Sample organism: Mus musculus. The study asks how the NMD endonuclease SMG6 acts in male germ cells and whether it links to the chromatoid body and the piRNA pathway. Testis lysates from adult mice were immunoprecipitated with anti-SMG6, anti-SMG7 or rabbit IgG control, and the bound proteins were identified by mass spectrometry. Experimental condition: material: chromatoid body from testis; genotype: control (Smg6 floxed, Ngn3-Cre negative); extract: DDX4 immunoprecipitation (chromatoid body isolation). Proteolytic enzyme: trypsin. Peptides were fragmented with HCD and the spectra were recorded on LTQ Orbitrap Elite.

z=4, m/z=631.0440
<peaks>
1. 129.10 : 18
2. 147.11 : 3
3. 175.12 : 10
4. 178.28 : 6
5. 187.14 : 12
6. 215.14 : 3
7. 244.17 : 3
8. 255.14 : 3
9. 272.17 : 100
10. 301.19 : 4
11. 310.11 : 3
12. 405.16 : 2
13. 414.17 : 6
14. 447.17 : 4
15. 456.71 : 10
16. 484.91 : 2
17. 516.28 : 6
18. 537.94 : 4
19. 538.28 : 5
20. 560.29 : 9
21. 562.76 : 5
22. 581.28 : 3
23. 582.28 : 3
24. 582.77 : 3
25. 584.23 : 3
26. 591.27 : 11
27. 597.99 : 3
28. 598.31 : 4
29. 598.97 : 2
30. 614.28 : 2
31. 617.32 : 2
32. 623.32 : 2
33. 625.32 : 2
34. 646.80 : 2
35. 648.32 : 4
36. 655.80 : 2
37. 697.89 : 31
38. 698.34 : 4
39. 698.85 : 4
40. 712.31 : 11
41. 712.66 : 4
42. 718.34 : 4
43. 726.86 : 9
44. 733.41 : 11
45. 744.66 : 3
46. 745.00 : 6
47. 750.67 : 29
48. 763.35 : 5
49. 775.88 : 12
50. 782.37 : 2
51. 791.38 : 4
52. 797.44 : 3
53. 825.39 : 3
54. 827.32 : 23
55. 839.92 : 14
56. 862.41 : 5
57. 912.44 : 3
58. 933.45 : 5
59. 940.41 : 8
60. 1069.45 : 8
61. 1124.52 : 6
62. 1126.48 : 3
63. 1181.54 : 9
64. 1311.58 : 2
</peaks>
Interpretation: DGGGRGPDDLEGPDSKLHHGHDPR (0.90)
PTMs: none; Elemental formula: C103H157N37O38; Error: -0.8 ppm; Matched intensity: 49%; Order not fixed by the main ion series: D1-D8, P13-H18, G20-D22
Ions assigned:
mz,ion
175.12,y1 +R
272.17,y2 +P
581.28,y5 +GHD
718.34,y6 +H
698.34,y12(2+)
726.86,y13(2+) +G
484.91,y13(3+)
791.38,y14(2+) +E
712.31,b8
827.32,b9 +D
414.17,b9(2+)
940.41,b10 +L
1069.45,b11 +E
1126.48,b12 +G
750.67,b22(3+)
255.14,y2-17
782.37,y14-18(2+)
405.16,b9-18(2+)
310.11,GHD internal
447.17,HGHD internal
698.85,y12(2+) isotope
Probably mixed in: TLKGETTTKAVDAETAEK, 3+, precursor 631.67. Ions: y1 147.11, b2 215.14, y6 648.32, y7 763.35, y8 862.41, y9 933.45